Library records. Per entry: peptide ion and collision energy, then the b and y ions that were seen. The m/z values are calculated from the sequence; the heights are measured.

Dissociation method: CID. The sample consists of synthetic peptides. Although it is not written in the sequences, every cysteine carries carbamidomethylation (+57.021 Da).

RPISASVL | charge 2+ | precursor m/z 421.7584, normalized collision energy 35
132.102	180	y1
231.170	70	y2
254.161	40	b2
306.677	30	b6++
318.202	20	y3
356.211	450	b7++
367.245	40	b3
389.239	10	y4
454.277	20	b4
476.271	20	y5
525.314	50	b5
589.356	20	y6
612.346	220	b6
711.415	999	b7

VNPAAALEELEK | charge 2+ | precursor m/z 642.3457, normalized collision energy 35
214.119	60	b2
276.155	30	y2
382.208	20	b4
389.239	30	y3
453.246	40	b5
518.282	40	y4
524.283	40	b6
535.790	999	y10++
592.812	30	y11++
647.325	30	y5
760.409	80	y6
766.409	40	b8
831.446	100	y7
895.452	30	b9
902.483	90	y8
973.520	20	y9
1008.536	70	b10
1070.573	430	y10
1137.579	40	b11

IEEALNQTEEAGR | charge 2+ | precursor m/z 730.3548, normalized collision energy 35
232.140	60	y2
243.134	80	b2
303.178	90	y3
372.177	80	b3
432.220	190	y4
443.214	160	b4
509.252	20	y9++
544.770	10	y10++
556.298	190	b5
561.263	180	y5
609.291	210	y11++
662.310	420	y6
670.341	90	b6
673.813	50	y12++
790.369	290	y7
798.399	100	b7
899.447	60	b8
904.412	999	y8
1017.496	330	y9
1028.490	70	b9
1088.533	220	y10
1157.532	70	b10
1217.576	170	y11
1228.569	70	b11
1285.591	20	b12

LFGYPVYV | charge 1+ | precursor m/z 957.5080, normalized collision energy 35
281.150	70	y2
318.181	50	b3
477.271	999	y4
481.245	30	b4
578.297	30	b5
640.334	70	y5
677.366	400	b6
697.356	70	y6
840.429	689	b7
844.424	30	y7

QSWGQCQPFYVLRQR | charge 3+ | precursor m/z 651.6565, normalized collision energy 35
336.219	37	y5++
402.177	37	b3
417.751	37	y6++
459.199	37	b4
539.811	481	y8++
603.841	222	y9++
683.856	777	y10++
776.396	999	y12++
869.436	703	y13++
912.952	74	y14++

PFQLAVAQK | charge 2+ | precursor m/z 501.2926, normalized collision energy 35
147.113	20	y1
245.128	300	b2
275.171	40	y2
346.208	300	y3
373.187	430	b3
379.232	20	y7++
445.277	210	y4
452.766	70	y8++
486.271	180	b4
516.314	350	y5
557.308	160	b5
629.398	549	y6
656.377	210	b6
727.414	70	b7
757.457	999	y7
855.472	80	b8
904.525	150	y8

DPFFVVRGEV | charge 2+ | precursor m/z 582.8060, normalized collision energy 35
213.087	50	b2
304.150	50	y3
360.155	370	b3
431.235	60	b7++
459.745	30	b8++
460.251	290	y4
476.766	290	y8++
507.224	450	b4
524.267	999	b9++
525.293	170	y9++
559.320	559	y5
606.292	330	b5
658.388	989	y6
705.361	170	b6
805.457	569	y7
861.462	290	b7
918.483	40	b8
952.525	150	y8
1047.526	180	b9

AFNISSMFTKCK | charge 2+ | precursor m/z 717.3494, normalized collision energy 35
219.113	30	b2
307.143	110	y2
333.156	200	b3
435.238	50	y3
446.240	80	b4
494.733	10	y8++
533.272	30	b5
536.286	130	y4
551.275	70	y9++
608.297	460	y10++
620.304	30	b6
644.297	20	b11++
681.831	160	y11++
683.354	190	y5
751.344	20	b7
814.395	130	y6
898.413	50	b8
901.427	280	y7
988.459	999	y8
999.460	40	b9
1101.543	170	y9
1127.555	40	b10
1215.586	120	y10
1287.586	100	b11

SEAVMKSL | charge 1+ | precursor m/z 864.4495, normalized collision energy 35
288.119	220	b3
347.229	220	y3
387.187	280	b4
478.269	300	y4
518.228	549	b5
577.338	80	y5
646.323	250	b6
648.375	230	y6
733.355	999	b7

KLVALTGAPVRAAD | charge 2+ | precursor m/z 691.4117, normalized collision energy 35
242.186	30	b2
341.255	70	b3
342.226	20	b7++
412.292	120	b4
426.271	20	b9++
432.220	60	y4
475.805	10	b10++
521.288	20	y11++
525.376	390	b5
531.289	30	y5
553.856	120	b11++
570.822	20	y12++
589.374	170	b12++
624.893	450	b13++
626.424	300	b6
627.364	110	y13++
628.341	629	y6
683.445	60	b7
699.378	150	y7
754.482	390	b8
756.400	789	y8
851.535	10	b9
857.448	999	y9
950.603	70	b10
970.532	360	y10
1041.569	440	y11
1140.637	330	y12
1253.721	140	y13

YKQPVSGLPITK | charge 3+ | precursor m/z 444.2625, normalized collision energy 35
229.652	86	y4++
248.160	14	y2
259.142	29	b4++
286.194	100	y5++
292.166	57	b2
308.676	557	b5++
352.192	100	b6++
358.221	228	y7++
380.703	14	b7++
420.224	57	b3
437.245	43	b8++
456.282	29	y9++
458.297	342	y4
517.277	100	b4
520.311	43	y10++
571.381	43	y5
584.358	43	y11++
592.837	14	b11++
616.345	114	b5
628.403	185	y6
715.435	999	y7
760.399	14	b7
873.483	14	b8

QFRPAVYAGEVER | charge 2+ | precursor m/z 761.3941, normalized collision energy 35
276.134	10	b2
304.162	20	y2
330.669	20	y6++
403.230	230	y3
412.201	10	y7++
431.732	20	b7++
432.235	160	b3
467.251	20	b8++
495.761	60	b9++
529.288	10	b4
532.273	10	y4
545.780	40	y10++
560.283	40	b10++
589.294	100	y5
600.325	30	b5
609.817	20	b11++
623.831	170	y11++
660.331	110	y6
674.338	20	b12++
697.365	120	y12++
699.394	120	b6
823.394	230	y7
862.457	70	b7
922.463	80	y8
933.494	70	b8
990.516	60	b9
993.500	40	y9
1090.553	999	y10
1119.558	310	b10
1218.627	60	b11
1347.669	280	b12